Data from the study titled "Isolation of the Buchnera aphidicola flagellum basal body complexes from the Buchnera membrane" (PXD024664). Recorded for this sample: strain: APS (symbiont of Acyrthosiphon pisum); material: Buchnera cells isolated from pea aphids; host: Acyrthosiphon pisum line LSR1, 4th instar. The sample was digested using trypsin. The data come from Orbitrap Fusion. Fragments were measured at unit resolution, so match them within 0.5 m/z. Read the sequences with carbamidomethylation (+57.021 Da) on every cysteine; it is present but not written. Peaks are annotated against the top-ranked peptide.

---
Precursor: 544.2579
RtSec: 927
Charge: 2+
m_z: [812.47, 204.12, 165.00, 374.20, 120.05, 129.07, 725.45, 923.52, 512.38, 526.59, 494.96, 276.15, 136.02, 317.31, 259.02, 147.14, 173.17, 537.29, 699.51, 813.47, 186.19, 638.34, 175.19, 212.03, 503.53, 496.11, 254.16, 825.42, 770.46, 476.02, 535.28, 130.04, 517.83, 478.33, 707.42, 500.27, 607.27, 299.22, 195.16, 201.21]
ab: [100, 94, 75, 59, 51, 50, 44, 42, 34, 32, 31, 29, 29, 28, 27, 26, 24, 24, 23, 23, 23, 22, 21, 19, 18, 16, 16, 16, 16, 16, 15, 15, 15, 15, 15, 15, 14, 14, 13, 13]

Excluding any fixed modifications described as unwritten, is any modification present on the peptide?
Yes. Reportable: oxidation on M1.

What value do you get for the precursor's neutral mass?
1086.501 Da, i.e. (m/z − 1.00728) × 2.

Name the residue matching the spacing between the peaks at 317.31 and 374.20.
The spacing of 56.89 matches glycine (G), whose residue mass is 57.02.

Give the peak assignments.
y1 +K (147.14); y2 +G (204.12); y3 +I (317.31); y4 +G (374.20); y5 +Y (537.29); y6 +T (638.34); y7 +S (725.45); y8 +S (812.47); b2 +M[Oxidation]Q (276.15); y1-H2O (129.07); y2-H2O (186.19); y3-H2O (299.22); y7-H2O (707.42); b2-NH3 (259.02); a1 (120.05); y9-NH3 or b9-H2O (923.52); p-H2O²⁺ (535.28); imm Y (136.02); y8 13C (813.47)

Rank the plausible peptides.
M[Oxidation]QSSTYGIGK 0.99